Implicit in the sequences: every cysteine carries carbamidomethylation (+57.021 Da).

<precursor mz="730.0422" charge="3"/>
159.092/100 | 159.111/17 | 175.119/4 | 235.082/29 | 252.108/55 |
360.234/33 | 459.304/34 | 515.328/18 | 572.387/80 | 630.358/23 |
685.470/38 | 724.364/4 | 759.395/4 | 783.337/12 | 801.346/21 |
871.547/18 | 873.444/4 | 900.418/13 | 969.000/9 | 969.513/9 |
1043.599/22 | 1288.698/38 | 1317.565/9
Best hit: NHTEFTAVGSTGDWILVGRK
P(correct): 0.90
Mods: none | Molecular formula: C97H150N28O30 | Protein's organism: Pseudomonas putida | Residues the ladder does not order: N1-H2, T3-A7, G9-T11, G12-D13, G18-K20
Assignments:
- 159.092: immonium W
- 235.082: b2-NH3
- 252.108: b2
- 360.234: y3
- 459.304: y4
- 572.387: y5
- 685.470: y6
- 724.364: p-NH3+++
- 783.337: b7-H2O
- 801.346: b7
- 871.547: y7
- 900.418: b8
- 969.000: y18++
- 1043.599: y9
- 1288.698: y12
- 1317.565: b13

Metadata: Source species: Pseudomonas putida KT2440. Sample conditions: strain: PaW85 (KT2440 isogenic); material: whole cells; genotype: rluA deletion; medium: M9 glucose + casamino acids; time: mid-log phase. The protease used was trypsin. MS instrument: LTQ Orbitrap XL.